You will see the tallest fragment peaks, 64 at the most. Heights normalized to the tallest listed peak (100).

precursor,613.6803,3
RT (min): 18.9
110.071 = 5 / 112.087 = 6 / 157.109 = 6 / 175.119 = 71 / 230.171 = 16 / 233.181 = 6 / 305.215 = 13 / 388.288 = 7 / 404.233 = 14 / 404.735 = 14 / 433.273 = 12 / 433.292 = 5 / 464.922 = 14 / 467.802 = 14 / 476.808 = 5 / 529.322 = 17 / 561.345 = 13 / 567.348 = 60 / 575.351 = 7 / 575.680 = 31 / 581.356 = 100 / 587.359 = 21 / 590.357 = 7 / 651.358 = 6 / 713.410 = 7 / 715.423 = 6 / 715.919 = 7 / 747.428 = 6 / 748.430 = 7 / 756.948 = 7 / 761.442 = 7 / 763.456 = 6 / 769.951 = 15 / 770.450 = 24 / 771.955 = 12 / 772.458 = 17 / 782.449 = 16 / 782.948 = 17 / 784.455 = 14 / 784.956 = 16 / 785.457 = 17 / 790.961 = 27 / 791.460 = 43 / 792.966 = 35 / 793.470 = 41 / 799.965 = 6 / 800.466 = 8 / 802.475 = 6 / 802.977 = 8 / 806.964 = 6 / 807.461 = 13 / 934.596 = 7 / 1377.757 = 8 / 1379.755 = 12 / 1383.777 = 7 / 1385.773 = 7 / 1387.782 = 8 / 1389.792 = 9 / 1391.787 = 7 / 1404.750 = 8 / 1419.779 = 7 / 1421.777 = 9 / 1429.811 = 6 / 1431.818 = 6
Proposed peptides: {"(tmtpro)-QK(tmtpro)S(ph)PEIHRR": "very strong, 99%"}
Mods: a TMTpro tag on the N-terminus, a TMTpro tag on K2 and phosphorylation on S3; Molecular formula: C64[13C]14H134N21[15N]4O23P; Calculated mass: 1838.0173 Da; Precursor mass error: +1.0 ppm; Explained intensity: 19%; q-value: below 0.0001; Protein match: Bcl-2-associated transcription factor 1 (BCLAF1, Q9NYF8); Order not fixed by the main ion series: P4-R8
Fragment ions: 175.119 [y1], 807.461 [y6], 404.233 [y6++], 433.273 [b1], 433.292 [b2++], 157.109 [y1-H2O], 934.596 [b3-H3PO4], 467.802 [b3-H3PO4++], 110.071 [Imm-H], 112.087 [Imm-R-NH3], 305.215 [intact tag], 404.735 [y6++ iso1]

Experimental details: Sample species: Homo sapiens. Conditions of this sample: material: cortical organoids. The proteins were cleaved with trypsin. The measurements used Orbitrap Fusion Lumos as the mass spectrometer and HCD for fragmentation.